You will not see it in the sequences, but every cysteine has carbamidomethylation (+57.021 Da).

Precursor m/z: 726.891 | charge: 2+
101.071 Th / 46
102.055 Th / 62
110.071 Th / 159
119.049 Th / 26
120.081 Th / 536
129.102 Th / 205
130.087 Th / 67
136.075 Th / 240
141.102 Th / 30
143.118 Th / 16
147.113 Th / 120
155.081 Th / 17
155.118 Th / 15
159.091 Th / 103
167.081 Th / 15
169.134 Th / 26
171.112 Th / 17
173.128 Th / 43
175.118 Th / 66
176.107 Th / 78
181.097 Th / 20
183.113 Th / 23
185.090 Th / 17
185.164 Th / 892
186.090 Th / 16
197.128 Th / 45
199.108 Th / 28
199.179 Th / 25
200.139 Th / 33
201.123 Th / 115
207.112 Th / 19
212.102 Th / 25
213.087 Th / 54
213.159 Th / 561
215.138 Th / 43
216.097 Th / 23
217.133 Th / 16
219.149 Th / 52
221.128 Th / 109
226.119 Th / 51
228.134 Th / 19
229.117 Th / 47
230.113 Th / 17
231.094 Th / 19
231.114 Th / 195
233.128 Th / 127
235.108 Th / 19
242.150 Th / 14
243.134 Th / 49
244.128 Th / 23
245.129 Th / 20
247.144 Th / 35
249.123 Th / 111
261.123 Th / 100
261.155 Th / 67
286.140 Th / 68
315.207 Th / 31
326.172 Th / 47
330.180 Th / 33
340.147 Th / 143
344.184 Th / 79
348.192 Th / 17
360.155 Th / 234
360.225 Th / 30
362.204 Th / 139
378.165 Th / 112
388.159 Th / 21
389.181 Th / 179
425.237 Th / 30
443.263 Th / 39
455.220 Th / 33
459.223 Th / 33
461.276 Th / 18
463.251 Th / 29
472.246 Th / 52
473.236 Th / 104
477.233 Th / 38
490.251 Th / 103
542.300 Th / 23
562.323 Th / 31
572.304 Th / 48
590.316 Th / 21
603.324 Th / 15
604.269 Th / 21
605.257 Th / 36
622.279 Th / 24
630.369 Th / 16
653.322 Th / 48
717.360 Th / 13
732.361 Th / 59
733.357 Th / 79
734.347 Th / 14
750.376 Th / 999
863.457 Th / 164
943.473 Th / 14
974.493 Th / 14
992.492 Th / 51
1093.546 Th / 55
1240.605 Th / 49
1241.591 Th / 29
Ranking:
#1 IVFTEIPYQTNK [99%]
Modifications: none | Chemical formula: C68H105N15O20 | Monoisotopic mass: 1451.7660 Da | Intensity explained: 74% | Residues the ladder does not order: I1-V2, Y8-Q9
Assignments: y1 +K at 147.113, y2 +N at 261.155, y3 +T at 362.204, y5 +YQ at 653.322, y6 +P at 750.376, y7 +I at 863.457, y8 +E at 992.492, y9 +T at 1093.546, y10 +F at 1240.605, b2 +IV at 213.159, b3 +F at 360.225, b4 +T at 461.276, b5 +E at 590.316, y1-H2O at 129.102, y1-NH3 at 130.087, y2-NH3 at 244.128, y4-H2O at 472.246, y4-NH3 at 473.236, y6-H2O at 732.361, y6-NH3 at 733.357, y8-H2O at 974.493, b4-H2O at 443.263, b5-H2O at 572.304, a2 at 185.164, a5 at 562.323, internal-QT-H2O at 212.102, internal-EI-CO at 215.138, internal-TN at 216.097, internal-VF-CO at 219.149, internal-FT-CO at 221.128, internal-QT at 230.113, internal-PY-CO at 233.128, internal-EI at 243.134, internal-VF at 247.144, internal-FT at 249.123, internal-PY at 261.123, internal-VFT-H2O at 330.180, internal-VFT at 348.192, internal-FTE-H2O at 360.155, internal-FTE at 378.165, internal-PYQ at 389.181, internal-VFTE at 477.233, internal-PYQTN at 604.269, Imm-Q at 101.071, Imm-E at 102.055, Imm-F at 120.081, Imm-Y at 136.075

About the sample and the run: The enzyme used for digestion was trypsin. MS instrument: Q Exactive. Peaks come from MaxQuant's processed lists, in which most multiply charged fragments are given as 1+.